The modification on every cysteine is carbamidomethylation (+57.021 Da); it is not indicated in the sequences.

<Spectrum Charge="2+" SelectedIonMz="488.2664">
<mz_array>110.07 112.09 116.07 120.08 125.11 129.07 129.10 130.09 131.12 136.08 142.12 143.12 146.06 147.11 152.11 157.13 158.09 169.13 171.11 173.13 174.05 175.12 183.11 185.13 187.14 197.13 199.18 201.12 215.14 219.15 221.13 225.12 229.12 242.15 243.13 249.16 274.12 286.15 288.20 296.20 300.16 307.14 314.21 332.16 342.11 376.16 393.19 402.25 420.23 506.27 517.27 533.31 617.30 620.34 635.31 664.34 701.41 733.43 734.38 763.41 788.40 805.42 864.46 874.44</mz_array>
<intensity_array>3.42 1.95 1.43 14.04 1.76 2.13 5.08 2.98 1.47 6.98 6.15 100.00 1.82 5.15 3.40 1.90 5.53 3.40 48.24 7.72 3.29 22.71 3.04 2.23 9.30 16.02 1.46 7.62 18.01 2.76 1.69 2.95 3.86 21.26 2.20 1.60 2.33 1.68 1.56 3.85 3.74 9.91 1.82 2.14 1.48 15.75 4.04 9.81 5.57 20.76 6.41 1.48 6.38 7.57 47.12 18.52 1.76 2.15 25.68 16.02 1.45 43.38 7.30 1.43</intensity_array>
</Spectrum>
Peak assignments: y1 +R 175.12; y2 +W[Dioxidation] 393.19; y3 +L 506.27; y4 +E 635.31; y5 +V 734.38; y6 +A 805.42; b2 +GI 171.11; b3 +A 242.15; y1-NH3 158.09; y2-NH3 376.16; y4-H2O 617.30; y6-NH3 788.40; a2 143.12; int(IA-CO) 157.13; int(IA) 185.13; int(VE-CO) 201.12; int(EL-CO) 215.14; int(EL-H2O) 225.12; int(VE) 229.12; int(EL) 243.13; int(AVE) 300.16; int(LW[Dioxidation]) 332.16; imm(R-NH3) 112.09
Best hit: GIAVELW[Dioxidation]R (fairly confident)
PTMs: dioxidation on W7
Molecular formula: C44H70N12O13
Matched intensity: 66%
Backbone bonds with an ion: 6 of 7

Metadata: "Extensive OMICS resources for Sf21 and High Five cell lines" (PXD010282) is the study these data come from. The study covers Spodoptera frugiperda and Trichoplusia ni. Digestion enzyme: trypsin. The peak lists were processed by MaxQuant, which moves fragments of known charge to their 1+ m/z.